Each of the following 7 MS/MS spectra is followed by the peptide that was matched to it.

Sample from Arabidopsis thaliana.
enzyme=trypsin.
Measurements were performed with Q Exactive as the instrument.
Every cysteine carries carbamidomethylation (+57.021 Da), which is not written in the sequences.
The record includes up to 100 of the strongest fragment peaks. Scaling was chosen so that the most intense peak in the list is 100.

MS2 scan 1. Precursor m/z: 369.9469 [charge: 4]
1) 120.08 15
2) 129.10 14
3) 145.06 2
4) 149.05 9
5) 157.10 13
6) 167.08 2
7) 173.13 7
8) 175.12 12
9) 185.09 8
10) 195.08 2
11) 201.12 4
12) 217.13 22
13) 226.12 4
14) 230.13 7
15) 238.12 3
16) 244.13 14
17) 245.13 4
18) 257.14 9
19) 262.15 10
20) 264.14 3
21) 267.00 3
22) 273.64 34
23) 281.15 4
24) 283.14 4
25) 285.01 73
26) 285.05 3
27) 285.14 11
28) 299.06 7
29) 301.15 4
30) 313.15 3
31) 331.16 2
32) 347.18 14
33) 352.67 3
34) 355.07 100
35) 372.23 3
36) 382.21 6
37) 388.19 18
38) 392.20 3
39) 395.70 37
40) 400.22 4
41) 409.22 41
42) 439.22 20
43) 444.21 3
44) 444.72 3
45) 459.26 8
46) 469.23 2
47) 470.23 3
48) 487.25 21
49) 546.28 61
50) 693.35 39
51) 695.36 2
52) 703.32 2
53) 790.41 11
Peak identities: 546.28 is y4, 409.22 is y3, 693.35 is y5, 395.70 is y6^2, 273.64 is y4^2, 487.25 is b5, 439.22 is y7^2, 388.19 is b4, 120.08 is immonium F, 347.18 is y5^2, 129.10 is GV-CO internal, 244.13 is b2, 157.10 is GV internal, 175.12 is y1, 790.41 is y6, 285.14 is FH internal, 262.15 is y2, 257.14 is FH-CO internal, 185.09 is SP internal, 459.26 is a5, 173.13 is LS-CO internal, 226.12 is b2-H2O, 245.13 is y2-NH3, 201.12 is LS internal, 264.14 is y6^3, 392.20 is y3-NH3, 372.23 is KSGV internal, 313.15 is b3-H2O, 167.08 is SP-H2O internal, 331.16 is b3, 145.06 is SG internal
Best candidate: DKSGVLSPFHFSR [0.99]
Modified residues: none | Protein's organism: Arabidopsis thaliana | Residues the ladder does not order: D1-K2

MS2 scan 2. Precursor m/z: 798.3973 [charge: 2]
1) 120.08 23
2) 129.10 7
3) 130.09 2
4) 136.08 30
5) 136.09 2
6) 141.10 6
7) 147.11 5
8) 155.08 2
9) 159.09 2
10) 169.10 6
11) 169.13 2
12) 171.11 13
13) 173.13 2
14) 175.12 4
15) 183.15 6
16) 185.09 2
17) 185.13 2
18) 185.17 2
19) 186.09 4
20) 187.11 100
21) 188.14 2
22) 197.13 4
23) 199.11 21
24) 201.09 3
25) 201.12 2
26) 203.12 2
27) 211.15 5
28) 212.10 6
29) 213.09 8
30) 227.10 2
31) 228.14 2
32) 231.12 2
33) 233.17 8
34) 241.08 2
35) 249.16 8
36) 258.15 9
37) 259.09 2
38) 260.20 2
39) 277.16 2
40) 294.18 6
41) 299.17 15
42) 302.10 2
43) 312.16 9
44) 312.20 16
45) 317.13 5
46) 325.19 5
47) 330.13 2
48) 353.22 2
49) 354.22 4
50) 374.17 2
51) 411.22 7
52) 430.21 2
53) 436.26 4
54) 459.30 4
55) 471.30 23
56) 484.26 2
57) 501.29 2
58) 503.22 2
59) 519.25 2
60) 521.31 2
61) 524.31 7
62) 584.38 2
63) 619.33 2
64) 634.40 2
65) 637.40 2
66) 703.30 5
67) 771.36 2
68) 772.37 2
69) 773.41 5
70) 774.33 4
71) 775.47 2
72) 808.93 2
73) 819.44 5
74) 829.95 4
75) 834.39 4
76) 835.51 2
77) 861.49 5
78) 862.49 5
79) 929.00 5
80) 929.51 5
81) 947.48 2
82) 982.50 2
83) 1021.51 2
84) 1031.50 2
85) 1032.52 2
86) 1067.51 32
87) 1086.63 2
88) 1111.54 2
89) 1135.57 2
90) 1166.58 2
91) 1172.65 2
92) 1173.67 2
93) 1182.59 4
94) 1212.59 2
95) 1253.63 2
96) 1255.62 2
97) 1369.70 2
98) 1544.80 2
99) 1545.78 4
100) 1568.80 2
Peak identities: 1067.51 is y9, 120.08 is immonium F, 299.17 is b3, 171.11 is b2, 129.10 is y1-H2O, 294.18 is y2, 147.11 is y1, 436.26 is y4, 130.09 is y1-NH3, 430.21 is b4, 1166.58 is y10, 1031.50 is b9, 277.16 is y2-NH3
Best candidate: LGQMVPEFEEAAFK [0.99]
Modified residues: none | Residues the ladder does not order: L1-G2, P6-E9

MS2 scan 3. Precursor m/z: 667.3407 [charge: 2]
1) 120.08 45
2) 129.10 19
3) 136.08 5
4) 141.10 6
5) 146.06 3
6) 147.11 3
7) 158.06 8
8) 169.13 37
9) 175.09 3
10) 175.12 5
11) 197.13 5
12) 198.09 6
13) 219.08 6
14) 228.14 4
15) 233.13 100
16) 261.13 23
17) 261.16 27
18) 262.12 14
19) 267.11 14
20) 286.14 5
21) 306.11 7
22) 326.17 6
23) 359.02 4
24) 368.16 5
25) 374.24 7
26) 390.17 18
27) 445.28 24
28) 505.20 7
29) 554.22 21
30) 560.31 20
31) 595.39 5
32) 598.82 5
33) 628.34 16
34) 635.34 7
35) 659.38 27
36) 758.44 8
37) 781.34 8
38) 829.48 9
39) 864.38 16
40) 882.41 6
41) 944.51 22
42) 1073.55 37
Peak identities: 233.13 is a2, 1073.55 is y10, 261.16 is y2, 659.38 is y6, 445.28 is y4, 261.13 is b2, 944.51 is y9, 560.31 is y5, 129.10 is y1-H2O, 390.17 is b3, 829.48 is y8, 758.44 is y7, 505.20 is b4, 374.24 is y3, 326.17 is b3-CH4SO, 286.14 is DAV internal, 197.13 is b2-CH4SO, 147.11 is y1
Best candidate: M(ox)IEDAVVDALNK [0.99]
Modified residues: oxidation on M1 | Residues the ladder does not order: M1-I2

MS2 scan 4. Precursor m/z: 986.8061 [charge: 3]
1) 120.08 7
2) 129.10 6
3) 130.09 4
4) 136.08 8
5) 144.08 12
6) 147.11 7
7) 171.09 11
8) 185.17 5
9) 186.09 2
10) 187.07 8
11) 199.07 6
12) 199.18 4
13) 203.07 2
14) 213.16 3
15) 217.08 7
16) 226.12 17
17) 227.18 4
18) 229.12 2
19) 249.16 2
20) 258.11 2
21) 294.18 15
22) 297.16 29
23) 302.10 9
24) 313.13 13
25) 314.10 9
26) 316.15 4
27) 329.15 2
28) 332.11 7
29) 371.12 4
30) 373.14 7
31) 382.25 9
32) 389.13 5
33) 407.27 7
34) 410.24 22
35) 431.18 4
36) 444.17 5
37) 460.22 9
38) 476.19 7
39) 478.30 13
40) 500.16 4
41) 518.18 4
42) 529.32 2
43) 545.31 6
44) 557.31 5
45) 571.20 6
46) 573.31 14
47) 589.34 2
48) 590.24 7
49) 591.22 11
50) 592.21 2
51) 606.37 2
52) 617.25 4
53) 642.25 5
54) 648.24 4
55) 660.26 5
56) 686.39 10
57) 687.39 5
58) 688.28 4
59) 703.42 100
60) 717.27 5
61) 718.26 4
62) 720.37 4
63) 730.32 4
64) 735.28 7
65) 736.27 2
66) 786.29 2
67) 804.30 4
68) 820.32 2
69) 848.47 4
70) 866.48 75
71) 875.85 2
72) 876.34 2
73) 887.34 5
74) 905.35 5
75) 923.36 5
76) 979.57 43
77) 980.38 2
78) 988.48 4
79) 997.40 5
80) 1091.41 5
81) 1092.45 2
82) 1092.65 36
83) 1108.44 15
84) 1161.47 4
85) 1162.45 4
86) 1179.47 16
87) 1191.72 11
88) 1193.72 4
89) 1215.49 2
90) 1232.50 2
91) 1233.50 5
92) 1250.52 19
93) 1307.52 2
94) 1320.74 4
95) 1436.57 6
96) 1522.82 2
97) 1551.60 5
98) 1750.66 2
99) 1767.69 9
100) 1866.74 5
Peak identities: 703.42 is y6, 866.48 is y7, 979.57 is y8, 1092.65 is y9, 297.16 is QAP internal, 410.24 is PQAI internal, 226.12 is PQ internal, 294.18 is y2, 478.30 is y4, 1191.72 is y10, 686.39 is y6-NH3, 314.10 is DSE-H2O internal, 460.22 is YPQA internal, 1767.69 is b17, 136.08 is immonium Y, 407.27 is y3, 120.08 is immonium F, 332.11 is DSE internal, 147.11 is y1, 217.08 is SE internal, 199.07 is SE-H2O internal, 129.10 is y1-H2O, 1436.57 is b14, 185.17 is VI-CO internal, 1866.74 is b18, 1551.60 is b15, 199.18 is II-CO internal, 130.09 is y1-NH3, 227.18 is II internal, 1320.74 is y11, 316.15 is SEV internal, 431.18 is DSEV internal, 213.16 is VI internal, 606.37 is y5, 229.12 is EV internal, 1750.66 is b17-NH3, 203.07 is DS internal, 1522.82 is y13, 186.09 is GQ internal, 589.34 is y5-NH3
Best candidate: WNYDGSSTGQAPGDDSEVIIYPQAIFK [0.98]
Modified residues: none | Residues the ladder does not order: W1-D14

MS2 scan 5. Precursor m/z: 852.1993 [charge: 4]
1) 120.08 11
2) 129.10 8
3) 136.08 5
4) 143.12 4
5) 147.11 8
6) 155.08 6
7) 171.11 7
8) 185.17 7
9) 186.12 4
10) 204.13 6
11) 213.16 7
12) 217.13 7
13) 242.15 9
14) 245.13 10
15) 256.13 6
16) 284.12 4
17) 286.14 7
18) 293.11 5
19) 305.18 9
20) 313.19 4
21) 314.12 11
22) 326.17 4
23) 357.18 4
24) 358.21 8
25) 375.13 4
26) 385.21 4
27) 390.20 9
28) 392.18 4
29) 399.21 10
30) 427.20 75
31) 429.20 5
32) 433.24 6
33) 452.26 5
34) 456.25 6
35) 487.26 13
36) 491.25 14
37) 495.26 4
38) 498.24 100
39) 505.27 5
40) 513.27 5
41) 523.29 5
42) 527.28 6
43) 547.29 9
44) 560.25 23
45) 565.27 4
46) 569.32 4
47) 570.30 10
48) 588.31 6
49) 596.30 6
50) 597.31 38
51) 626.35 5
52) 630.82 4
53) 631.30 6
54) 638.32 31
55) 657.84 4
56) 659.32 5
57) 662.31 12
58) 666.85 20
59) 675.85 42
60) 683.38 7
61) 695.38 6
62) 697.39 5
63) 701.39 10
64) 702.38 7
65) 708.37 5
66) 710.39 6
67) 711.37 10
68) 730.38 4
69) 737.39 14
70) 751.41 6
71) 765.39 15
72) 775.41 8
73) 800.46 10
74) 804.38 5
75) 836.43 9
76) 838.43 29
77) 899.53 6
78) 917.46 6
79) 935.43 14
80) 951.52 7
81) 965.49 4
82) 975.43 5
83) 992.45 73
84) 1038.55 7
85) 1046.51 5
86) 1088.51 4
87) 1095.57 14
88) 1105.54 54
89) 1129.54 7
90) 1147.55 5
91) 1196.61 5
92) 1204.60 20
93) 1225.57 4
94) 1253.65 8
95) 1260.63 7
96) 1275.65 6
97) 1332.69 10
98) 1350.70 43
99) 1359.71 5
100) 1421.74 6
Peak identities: 1350.70 is y13, 675.85 is y13^2, 638.32 is y5, 838.43 is y7, 560.25 is b5, 666.85 is y13-H2O^2, 491.25 is y4, 737.39 is y6, 1095.57 is y10, 487.26 is PFLE internal, 120.08 is immonium F, 1332.69 is y13-H2O, 701.39 is PFLETL internal, 711.37 is y14^2, 242.15 is AGL internal, 390.20 is y3, 1253.65 is y12, 358.21 is PFL internal, 129.10 is y1-H2O, 147.11 is y1, 951.52 is y8, 1260.63 is b11, 1038.55 is y9, 1129.54 is b10-H2O, 256.13 is PGT internal, 1421.74 is y14, 917.46 is b8, 588.31 is PFLET internal, 1147.55 is b10, 513.27 is PGTGSL internal, 804.38 is b7, 1196.61 is y11, 1359.71 is b12, 1046.51 is b9, 630.82 is b11^2, 357.18 is ADVA internal, 186.12 is b2, 385.21 is VVAD internal, 565.27 is b10-H2O^2, 313.19 is AGLA internal, 284.12 is b3-NH3, 375.13 is DCV internal
Best candidate: GKDCVPFLETLVVADVAGLAPGTGSLTVFTNEK [0.99]
Modified residues: only the fixed ones | Residues the ladder does not order: G1-K2, D3-V5, P6-F7, V13-L19, N31-E32

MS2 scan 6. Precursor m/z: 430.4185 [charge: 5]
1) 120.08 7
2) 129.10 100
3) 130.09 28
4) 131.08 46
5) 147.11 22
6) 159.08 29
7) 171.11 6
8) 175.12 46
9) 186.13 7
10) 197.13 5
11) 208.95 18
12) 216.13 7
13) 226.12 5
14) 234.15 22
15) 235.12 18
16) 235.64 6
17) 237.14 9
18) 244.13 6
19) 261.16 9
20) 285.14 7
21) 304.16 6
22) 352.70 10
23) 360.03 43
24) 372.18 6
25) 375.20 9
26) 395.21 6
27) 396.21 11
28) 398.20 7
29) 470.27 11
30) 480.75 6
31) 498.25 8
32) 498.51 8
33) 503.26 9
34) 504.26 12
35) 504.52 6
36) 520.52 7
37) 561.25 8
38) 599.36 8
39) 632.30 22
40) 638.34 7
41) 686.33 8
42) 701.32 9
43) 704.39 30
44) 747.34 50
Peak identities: 129.10 is y1-H2O, 131.08 is a2, 704.39 is y6, 159.08 is b2, 130.09 is y1-NH3, 147.11 is y1, 234.15 is y2, 470.27 is y4, 352.70 is y6^2, 216.13 is y2-H2O, 120.08 is immonium F, 235.64 is y4^2, 372.18 is PHH internal, 304.16 is y5^2
Best candidate: ASADKFHHM(ox)FAGKPHHVSK [0.90]
Modified residues: oxidation on M9 | Residues the ladder does not order: A1-S2, A3-K13, H16-V17

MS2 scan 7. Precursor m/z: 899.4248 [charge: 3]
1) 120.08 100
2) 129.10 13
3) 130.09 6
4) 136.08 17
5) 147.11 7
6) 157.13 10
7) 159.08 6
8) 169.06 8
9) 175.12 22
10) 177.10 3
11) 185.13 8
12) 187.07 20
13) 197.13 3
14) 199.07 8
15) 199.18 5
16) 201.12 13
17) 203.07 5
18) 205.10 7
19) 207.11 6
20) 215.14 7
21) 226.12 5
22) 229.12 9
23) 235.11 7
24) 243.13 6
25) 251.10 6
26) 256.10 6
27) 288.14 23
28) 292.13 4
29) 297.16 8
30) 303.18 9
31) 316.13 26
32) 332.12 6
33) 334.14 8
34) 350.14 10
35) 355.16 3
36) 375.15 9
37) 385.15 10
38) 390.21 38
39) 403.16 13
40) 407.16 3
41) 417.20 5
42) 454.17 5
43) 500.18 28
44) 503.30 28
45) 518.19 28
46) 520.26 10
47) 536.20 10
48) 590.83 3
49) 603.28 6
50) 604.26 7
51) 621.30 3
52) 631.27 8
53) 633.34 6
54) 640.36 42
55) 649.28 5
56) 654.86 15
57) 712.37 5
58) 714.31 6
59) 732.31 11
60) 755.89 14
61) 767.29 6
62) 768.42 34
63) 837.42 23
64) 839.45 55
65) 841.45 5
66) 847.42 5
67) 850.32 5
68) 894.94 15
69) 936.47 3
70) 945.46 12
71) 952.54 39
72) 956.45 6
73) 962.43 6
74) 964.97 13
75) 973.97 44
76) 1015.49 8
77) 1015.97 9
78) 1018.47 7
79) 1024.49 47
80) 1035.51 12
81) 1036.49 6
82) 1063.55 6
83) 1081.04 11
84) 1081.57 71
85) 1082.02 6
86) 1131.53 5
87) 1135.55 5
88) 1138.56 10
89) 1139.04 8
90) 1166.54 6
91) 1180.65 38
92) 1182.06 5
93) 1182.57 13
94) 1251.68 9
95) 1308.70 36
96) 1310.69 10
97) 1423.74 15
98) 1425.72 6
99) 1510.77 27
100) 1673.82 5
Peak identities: 120.08 is immonium F, 1081.57 is y9, 839.45 is y7, 1024.49 is y19^2, 973.97 is y18^2, 640.36 is y5, 952.54 is y8, 390.21 is y3, 1180.65 is y10, 1308.70 is y12, 768.42 is y6, 518.19 is b5-H2O, 503.30 is y4, 1510.77 is y14, 316.13 is b3-H2O, 837.42 is y15^2, 175.12 is y1, 187.07 is b2, 136.08 is immonium Y, 654.86 is y12^2, 1423.74 is y13, 894.94 is y16^2, 755.89 is y14^2, 403.16 is b4-H2O, 201.12 is LS internal, 964.97 is y18-H2O^2, 945.46 is y17^2, 1081.04 is y20^2, 1138.56 is y21^2, 536.20 is b5, 157.13 is LA-CO internal, 350.14 is FSD internal, 229.12 is DL internal, 375.15 is TGTD internal, 1015.97 is y19-NH3^2, 303.18 is y2, 1251.68 is y11, 334.14 is b3, 169.06 is b2-H2O, 631.27 is b6-H2O, 1015.49 is y19-H2O^2, 185.13 is LA internal, 205.10 is GF internal, 215.14 is LT internal, 235.11 is FS internal, 207.11 is FS-CO internal, 159.08 is a2, 332.12 is FSD-H2O internal, 251.10 is YS internal, 243.13 is EL internal, 417.20 is SDLT internal, 203.07 is SD internal, 649.28 is b6, 712.37 is y13^2, 1182.06 is y22^2, 1673.82 is y15, 292.13 is GFS internal, 407.16 is GFSD internal, 590.83 is y10^2, 177.10 is GF-CO internal, 197.13 is LT-H2O internal
Best candidate: EGFSDLTGTDYSDGAVELAQHLSQR [0.99]
Modified residues: none | Residues the ladder does not order: E1-G2